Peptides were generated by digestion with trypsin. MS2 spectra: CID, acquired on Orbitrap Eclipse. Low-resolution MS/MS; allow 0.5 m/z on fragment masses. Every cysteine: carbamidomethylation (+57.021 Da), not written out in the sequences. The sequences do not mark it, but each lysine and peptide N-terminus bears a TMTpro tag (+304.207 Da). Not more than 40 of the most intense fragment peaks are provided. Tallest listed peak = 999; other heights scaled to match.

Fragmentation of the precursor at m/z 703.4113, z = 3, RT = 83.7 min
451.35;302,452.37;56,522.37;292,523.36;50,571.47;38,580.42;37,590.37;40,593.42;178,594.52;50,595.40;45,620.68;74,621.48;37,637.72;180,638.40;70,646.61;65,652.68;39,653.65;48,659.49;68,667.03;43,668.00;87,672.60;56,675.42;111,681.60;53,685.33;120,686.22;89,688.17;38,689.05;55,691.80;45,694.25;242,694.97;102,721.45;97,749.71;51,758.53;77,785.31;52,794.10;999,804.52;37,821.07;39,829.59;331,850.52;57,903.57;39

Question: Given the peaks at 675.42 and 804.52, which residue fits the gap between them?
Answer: That is a gap of 129.10, so it matches glutamate (E) (residue mass 129.04).

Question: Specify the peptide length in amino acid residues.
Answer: 14 residues long.

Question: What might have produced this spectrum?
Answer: {"SLLGEVEQNLQAAK": 0.99}

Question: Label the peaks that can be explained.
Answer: y1 at 451.35; y1 iso1 at 452.37; y2 at 522.37; y2 iso1 at 523.36; y3 at 593.42; y3 iso1 at 594.52; b9^2 at 637.72; b4 at 675.42; b10-H2O^2 at 685.33; b10^2 at 694.25; y4 at 721.45; b11^2 at 758.53; b12^2 at 794.10; b5 at 804.52; b13^2 at 829.59; b6 at 903.57

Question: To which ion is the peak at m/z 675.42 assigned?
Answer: m/z 675.42 is b4: the first 4 residues (SLLG), charge 1+.

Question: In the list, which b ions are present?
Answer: b4, b5, b6, b9, b10, b11, b12 and b13.